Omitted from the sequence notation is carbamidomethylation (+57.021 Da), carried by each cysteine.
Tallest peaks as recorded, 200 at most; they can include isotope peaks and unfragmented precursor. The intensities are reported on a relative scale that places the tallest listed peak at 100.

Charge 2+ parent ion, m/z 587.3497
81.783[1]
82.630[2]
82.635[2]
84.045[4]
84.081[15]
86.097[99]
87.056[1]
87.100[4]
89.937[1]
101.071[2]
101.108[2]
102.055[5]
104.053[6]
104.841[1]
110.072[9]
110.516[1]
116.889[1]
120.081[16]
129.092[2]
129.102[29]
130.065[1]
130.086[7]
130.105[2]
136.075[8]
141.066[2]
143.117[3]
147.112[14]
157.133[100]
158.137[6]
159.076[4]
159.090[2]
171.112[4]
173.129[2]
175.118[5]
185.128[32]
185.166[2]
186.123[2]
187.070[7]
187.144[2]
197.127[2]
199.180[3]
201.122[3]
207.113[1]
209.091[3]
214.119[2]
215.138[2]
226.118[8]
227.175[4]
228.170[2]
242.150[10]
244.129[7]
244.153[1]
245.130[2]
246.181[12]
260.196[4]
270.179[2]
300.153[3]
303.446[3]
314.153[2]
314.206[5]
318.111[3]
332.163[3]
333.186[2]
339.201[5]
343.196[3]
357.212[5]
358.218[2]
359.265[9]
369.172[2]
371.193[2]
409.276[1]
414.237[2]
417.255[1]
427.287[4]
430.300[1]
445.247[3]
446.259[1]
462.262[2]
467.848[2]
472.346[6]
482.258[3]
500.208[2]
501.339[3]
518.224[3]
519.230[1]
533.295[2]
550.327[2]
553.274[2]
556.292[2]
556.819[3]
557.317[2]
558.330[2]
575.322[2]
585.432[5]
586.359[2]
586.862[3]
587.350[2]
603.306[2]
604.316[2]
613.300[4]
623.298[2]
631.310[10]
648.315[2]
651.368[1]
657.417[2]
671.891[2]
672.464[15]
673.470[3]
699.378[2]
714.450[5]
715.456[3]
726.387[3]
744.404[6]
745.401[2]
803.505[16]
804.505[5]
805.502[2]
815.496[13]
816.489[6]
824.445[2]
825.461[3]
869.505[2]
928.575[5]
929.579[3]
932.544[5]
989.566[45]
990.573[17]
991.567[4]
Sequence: ALGEMSLLIVK
Confidence: secure
Modifications: none
Formula: C53H96N12O15S
Precursor error: +0.8 ppm
Intensity explained: 69%
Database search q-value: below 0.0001
Residues the ladder does not order: A1-L2
Fragment assignments: y1 147.112 | y2 246.181 | y3 359.265 | y4 472.346 | y5 585.432 | y6 672.464 | y7 803.505 | y8 932.544 | y9 989.566 | b2 185.128 | b3 242.150 | b4 371.193 | y1-H2O 129.102 | y1-NH3 130.086 | y2-H2O 228.170 | a2 157.133 | a4 343.196 | prec(2+) 587.350 | int(LG-CO) 143.117 | int(GE-CO) 159.076 | int(LG) 171.112 | int(SL-CO) 173.129 | int(GE) 187.070 | int(LL-CO) 199.180 | int(SL) 201.122 | int(LL) 227.175 | int(LGE) 300.153 | int(MSL-H2O) 314.153 | int(SLL) 314.206 | int(GEM) 318.111 | int(MSL) 332.163 | int(SLLI) 427.287 | int(MSLL) 445.247 | immonium E-H2O 84.045 | immonium K-NH3 84.081 | immonium L/I 86.097 | immonium K 101.108 | immonium E 102.055 | immonium M 104.053 | immonium L/I isotope 87.100 | y1-H2O isotope 130.105 | a2 isotope 158.137 | y6 isotope 673.470 | y7 isotope 804.505 | y7 2nd isotope 805.502 | y9 isotope 990.573

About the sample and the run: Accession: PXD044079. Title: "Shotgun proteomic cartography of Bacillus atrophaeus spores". Sample: Bacillus atrophaeus ATCC 9372. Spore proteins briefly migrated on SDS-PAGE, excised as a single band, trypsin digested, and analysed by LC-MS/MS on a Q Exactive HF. Conditions of this sample: strain: ATCC 9372; material: spores; extract: SDS-PAGE single band, trypsin digest. Digestion was done with trypsin. Source instrument: Q Exactive HF.